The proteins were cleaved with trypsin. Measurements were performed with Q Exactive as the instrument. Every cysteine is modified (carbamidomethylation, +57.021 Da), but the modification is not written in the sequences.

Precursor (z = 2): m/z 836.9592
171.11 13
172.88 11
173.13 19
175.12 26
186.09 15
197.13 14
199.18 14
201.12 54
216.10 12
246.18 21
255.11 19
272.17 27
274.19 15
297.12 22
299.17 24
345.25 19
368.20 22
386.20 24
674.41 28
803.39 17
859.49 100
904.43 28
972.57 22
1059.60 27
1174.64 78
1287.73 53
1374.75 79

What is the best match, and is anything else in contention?
LGQSLDSLGQSLEVVK
Reliability: 99%

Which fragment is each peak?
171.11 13 b2
172.88 11 ?
173.13 19 int SL-CO
175.12 26 ?
186.09 15 int GQ
197.13 14 ?
199.18 14 ?
201.12 54 int SL
216.10 12 int QS
246.18 21 y2
255.11 19 ?
272.17 27 ?
274.19 15 ?
297.12 22 ?
299.17 24 b3
345.25 19 y3
368.20 22 b4-H2O
386.20 24 b4
674.41 28 y6
803.39 17 ?
859.49 100 y8
904.43 28 ?
972.57 22 y9
1059.60 27 y10
1174.64 78 y11
1287.73 53 y12
1374.75 79 y13

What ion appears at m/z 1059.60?
That's y10 at m/z 1059.60, in other words the last 10 residues (SLGQSLEVVK), charge 1+.

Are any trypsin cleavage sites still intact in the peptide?
None.